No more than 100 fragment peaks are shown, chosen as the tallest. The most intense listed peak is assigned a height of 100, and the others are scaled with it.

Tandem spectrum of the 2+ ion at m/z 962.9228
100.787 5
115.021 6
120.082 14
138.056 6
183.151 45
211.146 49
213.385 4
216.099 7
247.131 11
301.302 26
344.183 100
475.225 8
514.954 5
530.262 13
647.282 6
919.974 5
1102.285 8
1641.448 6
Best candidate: TNTNVNC[Carbamidomethyl]PIEC[Carbamidomethyl]FMPLD (fairly high)
Mods: carbamidomethylation on C7 and carbamidomethylation on C11
Error: +7.6 ppm
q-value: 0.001
Species: Homo sapiens
Neutral mass: 1923.831 Da
Termini: one end was not made by the enzyme
Residues the ladder does not order: T1-N2, T3-V5, N6-F12, L15-D16
Annotated peaks: 247.131 -> y2, 344.183 -> y3, 475.225 -> y4, 216.099 -> b2, 530.262 -> b5, 183.151 -> int PI-CO, 211.146 -> int PI, 120.082 -> Imm-F

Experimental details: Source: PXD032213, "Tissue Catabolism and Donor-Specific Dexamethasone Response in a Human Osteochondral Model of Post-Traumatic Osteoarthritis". This sample is of Homo sapiens origin. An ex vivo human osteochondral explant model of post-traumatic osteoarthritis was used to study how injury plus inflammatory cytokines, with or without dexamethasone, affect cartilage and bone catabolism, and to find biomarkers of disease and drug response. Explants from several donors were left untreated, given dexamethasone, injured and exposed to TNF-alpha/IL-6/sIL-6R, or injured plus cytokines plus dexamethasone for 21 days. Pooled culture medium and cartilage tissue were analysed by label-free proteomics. Experimental condition: material: explant culture medium; clinical group: normal (Collins grade 0-1); treatment: mechanical injury + TNF-alpha/IL-6/sIL-6R; dose: 60% strain impact; 25 ng/mL TNF-alpha + 50 ng/mL IL-6 + 250 ng/mL sIL-6R; time: pooled medium days 3-21; medium: low-glucose phenol red-free DMEM. Protein digestion was performed with trypsin. The mass spectrometer used was Q Exactive HF-X, with HCD as the fragmentation method.